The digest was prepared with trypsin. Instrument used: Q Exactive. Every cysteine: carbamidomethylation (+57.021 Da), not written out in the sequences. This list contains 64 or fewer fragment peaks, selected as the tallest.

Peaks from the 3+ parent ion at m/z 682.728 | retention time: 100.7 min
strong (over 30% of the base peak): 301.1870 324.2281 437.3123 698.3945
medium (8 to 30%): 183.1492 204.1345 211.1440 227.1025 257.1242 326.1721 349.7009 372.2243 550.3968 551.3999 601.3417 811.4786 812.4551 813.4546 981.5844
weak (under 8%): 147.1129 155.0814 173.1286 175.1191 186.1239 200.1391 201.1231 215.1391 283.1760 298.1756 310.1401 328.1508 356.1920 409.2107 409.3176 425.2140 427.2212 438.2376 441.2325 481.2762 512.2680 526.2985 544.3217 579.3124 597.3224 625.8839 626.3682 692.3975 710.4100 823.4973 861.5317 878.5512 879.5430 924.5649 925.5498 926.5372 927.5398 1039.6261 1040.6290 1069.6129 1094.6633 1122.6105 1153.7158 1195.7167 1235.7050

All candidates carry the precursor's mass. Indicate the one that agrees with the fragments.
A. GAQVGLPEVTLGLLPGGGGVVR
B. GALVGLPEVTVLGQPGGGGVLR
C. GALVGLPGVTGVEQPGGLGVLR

Choice A, GAQVGLPEVTLGLLPGGGGVVR. How many b and y ions does each candidate match? 15 for A, 1 for B and 1 for C.

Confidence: high, 99%
Fragment matches: y1 175.1191 | b3 257.1242 | internal LLP 324.2281 | internal PEV 326.1721 | y8++ 349.7009 | b4 356.1920 | internal PGGGGV 425.2140 | internal PEVT 427.2212 | b6 526.2985 | y6 544.3217 | internal PEVTLG 597.3224 | y7 601.3417 | y8 698.3945 | y9 811.4786 | y10 924.5649 | y11 981.5844 | y12 1094.6633 | b12 1122.6105 | y13 1195.7167 | b13 1235.7050